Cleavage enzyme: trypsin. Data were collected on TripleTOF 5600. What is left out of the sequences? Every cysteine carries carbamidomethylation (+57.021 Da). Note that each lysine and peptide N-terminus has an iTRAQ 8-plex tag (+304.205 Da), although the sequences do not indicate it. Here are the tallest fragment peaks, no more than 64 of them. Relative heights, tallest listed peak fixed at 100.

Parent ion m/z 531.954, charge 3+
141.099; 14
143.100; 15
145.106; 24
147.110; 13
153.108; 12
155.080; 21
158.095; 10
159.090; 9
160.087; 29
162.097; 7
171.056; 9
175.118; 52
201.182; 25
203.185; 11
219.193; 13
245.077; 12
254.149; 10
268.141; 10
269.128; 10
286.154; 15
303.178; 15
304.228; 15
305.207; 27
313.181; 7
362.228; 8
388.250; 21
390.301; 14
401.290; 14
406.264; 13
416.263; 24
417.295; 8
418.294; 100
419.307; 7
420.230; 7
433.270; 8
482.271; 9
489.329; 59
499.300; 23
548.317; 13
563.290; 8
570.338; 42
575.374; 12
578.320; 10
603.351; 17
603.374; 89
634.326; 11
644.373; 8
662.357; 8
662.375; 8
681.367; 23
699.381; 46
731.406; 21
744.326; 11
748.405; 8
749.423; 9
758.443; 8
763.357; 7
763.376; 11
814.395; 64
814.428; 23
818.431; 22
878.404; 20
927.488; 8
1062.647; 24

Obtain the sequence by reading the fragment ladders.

Neutral precursor mass: 1592.840 Da, from m/z 531.954 at charge 3+.

y fragments, read from the C-terminus, starting with one water and one proton (19.018):
y1 175.118: +156.100 = R
y2 303.178: +128.060 = Q
y3 416.263: +113.085 = L/I
y4 563.290: +147.027 = M(+15.99)
y5 634.326: +71.036 = A
y6 763.376: +129.050 = E
y7 878.404: +115.028 = D
What remains between the final y ion and the whole peptide (MH+)? 715.44 = residues not identified by this step

b series (read from the N-terminus; start 1.007, a proton):
b1 418.294: +417.287 = L/I with the terminal +304.21
b2 489.329: +71.035 = A
b3 603.374: +114.045 = N

Between the cleavages of b 603.374 and y 878.404, by the precursor mass: 113.08 = L/I

The peptide that matches is LANIDEAM[Oxidation]LQR, with a calculated mass of 1592.850 Da. The masses do not tell L from I, so that choice is not read from the ladders.

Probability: 99%
Assignments: 175.118 -> y1 | 303.178 -> y2 | 416.263 -> y3 | 563.290 -> y4 | 634.326 -> y5 | 763.376 -> y6 | 878.404 -> y7 | 418.294 -> b1 | 489.329 -> b2 | 603.374 -> b3 | 158.095 -> y1-NH3 | 286.154 -> y2-NH3 | 927.488 -> y8-CH4SO | 390.301 -> a1 | 575.374 -> a3